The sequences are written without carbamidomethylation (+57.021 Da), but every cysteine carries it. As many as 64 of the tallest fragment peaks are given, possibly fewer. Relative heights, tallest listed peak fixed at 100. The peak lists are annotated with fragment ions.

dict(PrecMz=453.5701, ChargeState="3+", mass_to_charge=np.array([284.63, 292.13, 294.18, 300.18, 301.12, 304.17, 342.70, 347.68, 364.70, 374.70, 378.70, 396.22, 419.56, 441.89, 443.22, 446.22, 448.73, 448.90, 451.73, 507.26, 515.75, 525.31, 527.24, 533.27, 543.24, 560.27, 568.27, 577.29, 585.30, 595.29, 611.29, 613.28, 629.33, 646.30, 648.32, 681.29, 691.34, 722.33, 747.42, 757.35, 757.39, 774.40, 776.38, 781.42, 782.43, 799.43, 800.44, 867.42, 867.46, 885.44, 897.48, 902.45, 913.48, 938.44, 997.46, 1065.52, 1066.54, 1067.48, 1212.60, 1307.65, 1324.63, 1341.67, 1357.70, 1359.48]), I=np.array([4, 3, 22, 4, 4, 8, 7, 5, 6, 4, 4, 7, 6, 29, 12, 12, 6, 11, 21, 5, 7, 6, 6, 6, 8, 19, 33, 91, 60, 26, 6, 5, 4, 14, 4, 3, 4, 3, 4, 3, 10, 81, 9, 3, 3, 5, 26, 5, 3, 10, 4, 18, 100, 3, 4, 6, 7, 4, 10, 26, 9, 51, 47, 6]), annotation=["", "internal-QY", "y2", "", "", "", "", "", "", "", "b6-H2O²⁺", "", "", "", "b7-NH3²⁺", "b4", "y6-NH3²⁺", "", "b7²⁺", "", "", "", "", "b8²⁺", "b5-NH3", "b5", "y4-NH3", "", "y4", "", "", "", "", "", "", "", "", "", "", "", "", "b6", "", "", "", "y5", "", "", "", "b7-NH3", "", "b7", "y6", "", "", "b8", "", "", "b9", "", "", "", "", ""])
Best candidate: KTSENK(hib)QYFK (high, 90%)
Modifications: hydroxyisobutyrylation on K6
Formula: C61H95N15O20
Matched intensity: 46%
Precursor neutral mass: 1357.688 Da

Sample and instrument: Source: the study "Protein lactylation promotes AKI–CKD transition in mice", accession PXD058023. The sample originates from Mus musculus. Recorded for this sample: material: kidney. Digestion: trypsin. What were the spectra measured on? timsTOF Pro. Fragments with a clear isotope pattern were recalculated as singly charged ions.